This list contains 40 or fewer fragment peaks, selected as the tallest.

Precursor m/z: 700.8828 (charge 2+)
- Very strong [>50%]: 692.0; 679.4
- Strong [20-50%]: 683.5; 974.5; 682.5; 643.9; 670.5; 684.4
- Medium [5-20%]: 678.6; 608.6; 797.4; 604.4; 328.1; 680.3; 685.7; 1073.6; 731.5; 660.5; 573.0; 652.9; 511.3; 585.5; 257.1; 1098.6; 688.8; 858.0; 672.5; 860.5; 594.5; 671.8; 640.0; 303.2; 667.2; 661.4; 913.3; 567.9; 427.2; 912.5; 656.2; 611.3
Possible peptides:
#1 [+43.0058]-AAAAVNEAGSGALKK - 90%
Monoisotopic mass: 1399.7419 Da | Mass error: +6.5 ppm | Explained intensity: 39% | Bond coverage: 8 of 14 | Observed mass: 1399.751 Da | Order taken from the database: G9-K15
Peak assignments: 257.1 -> b3 | 328.1 -> b4 | 427.2 -> b5 | 573.0 -> y12++ | 608.6 -> y13++ | 643.9 -> y14++ | 660.5 -> y7 | 692.0 -> parent-H2O++ | 731.5 -> y8 | 860.5 -> y9 | 974.5 -> y10 | 1073.6 -> y11 | 1098.6 -> a13

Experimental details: Origin (species): Acidithiobacillus caldus. The sample: strain: DSM 8584; genome: GCF_000175575.2; setting: axenic continuous culture, 38 °C; medium: Mackintosh basal salt medium with 5 mM potassium tetrathionate, pH 2.0. Proteins were cut into peptides with trypsin. Instrument: LTQ Orbitrap Elite; fragmentation: CID. Expect fragment mass errors of up to 0.5 m/z.